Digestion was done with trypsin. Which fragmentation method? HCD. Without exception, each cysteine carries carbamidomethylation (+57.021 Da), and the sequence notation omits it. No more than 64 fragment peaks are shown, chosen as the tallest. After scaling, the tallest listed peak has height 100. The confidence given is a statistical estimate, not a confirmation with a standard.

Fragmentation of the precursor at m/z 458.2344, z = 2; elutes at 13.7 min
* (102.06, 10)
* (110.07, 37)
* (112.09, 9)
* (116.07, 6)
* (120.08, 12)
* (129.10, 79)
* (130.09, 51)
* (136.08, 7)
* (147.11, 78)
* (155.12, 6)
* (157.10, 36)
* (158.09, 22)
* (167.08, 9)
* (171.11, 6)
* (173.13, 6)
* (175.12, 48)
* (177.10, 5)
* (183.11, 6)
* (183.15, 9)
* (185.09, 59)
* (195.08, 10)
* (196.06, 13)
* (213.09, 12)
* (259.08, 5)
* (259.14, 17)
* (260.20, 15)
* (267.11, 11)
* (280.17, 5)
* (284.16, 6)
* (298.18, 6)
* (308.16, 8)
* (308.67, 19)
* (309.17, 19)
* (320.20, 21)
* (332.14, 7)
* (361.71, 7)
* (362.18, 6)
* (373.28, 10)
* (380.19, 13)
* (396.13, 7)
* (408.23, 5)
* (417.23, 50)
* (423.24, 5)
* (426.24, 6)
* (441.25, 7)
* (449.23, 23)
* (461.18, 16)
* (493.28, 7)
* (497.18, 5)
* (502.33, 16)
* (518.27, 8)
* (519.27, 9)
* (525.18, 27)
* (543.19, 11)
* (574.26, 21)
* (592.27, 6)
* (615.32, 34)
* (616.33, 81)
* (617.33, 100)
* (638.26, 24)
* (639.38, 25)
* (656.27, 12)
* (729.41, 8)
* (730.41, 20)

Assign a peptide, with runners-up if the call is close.
EM(+15.99)HELLK (0.99)

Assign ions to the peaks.
- y1+, 147.11
- y2+, 260.20
- y3+, 373.28
- y4+, 502.33
- y5+, 639.38
- y5++, 320.20
- b4+, 543.19
- b5+, 656.27
- y1-H2O+, 129.10
- y1-NH3+, 130.09
- b2-CH4SO+, 213.09
- b2-H2O+, 259.08
- b3-H2O+, 396.13
- b4-H2O+, 525.18
- b5-CH4SO+, 592.27
- b5-H2O+, 638.26
- a1+, 102.06
- parent-CH4SO++, 426.24
- parent-H2O++, 449.23
- internal HEL-H2O, 362.18
- internal HEL, 380.19
- internal HELL, 493.28
- imm(H), 110.07

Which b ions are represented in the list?
b4 and b5.

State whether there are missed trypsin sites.
No site was missed.

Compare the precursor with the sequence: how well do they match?
The error is +1.2 ppm, given a calculated m/z of 458.2339.